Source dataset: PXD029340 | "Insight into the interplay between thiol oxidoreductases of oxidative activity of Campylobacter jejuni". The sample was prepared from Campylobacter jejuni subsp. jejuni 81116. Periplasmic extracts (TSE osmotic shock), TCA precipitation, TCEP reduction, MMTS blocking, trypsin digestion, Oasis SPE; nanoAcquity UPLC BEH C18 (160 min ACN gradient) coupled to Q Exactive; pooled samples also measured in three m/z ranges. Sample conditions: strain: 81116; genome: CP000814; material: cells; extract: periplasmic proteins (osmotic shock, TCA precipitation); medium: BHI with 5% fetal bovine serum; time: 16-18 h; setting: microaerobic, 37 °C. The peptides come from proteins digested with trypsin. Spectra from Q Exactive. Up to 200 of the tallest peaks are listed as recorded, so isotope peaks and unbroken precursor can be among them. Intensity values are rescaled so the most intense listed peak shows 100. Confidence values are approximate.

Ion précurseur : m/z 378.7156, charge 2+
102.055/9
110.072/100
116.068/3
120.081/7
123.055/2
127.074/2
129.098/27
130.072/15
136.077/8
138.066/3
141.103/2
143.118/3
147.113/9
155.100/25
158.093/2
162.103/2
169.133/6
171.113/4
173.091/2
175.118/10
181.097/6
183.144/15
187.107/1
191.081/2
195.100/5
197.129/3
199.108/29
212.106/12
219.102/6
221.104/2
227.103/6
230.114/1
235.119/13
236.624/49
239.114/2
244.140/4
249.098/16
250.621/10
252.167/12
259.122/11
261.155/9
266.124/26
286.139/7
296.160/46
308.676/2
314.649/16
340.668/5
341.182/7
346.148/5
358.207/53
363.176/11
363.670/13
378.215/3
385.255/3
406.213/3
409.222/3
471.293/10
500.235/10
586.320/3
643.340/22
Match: IGDIPNK
Reliability: secure
Calculated monoisotopic mass: 755.4178 Da | Error: -1.5 ppm | Share of listed intensity explained: 18% | Bond coverage: 6 of 6 | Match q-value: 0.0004 | Protein's organism: Campylobacter jejuni | Neutral mass: 755.417 Da
Peak annotations:
m/z 358.207: y3+
m/z 643.340: y6+
m/z 471.293: y4+
m/z 261.155: y2+
m/z 147.113: y1+
m/z 341.182: y3-NH3+
m/z 286.139: b3+
m/z 171.113: b2+
m/z 143.118: a2+
m/z 586.320: y5+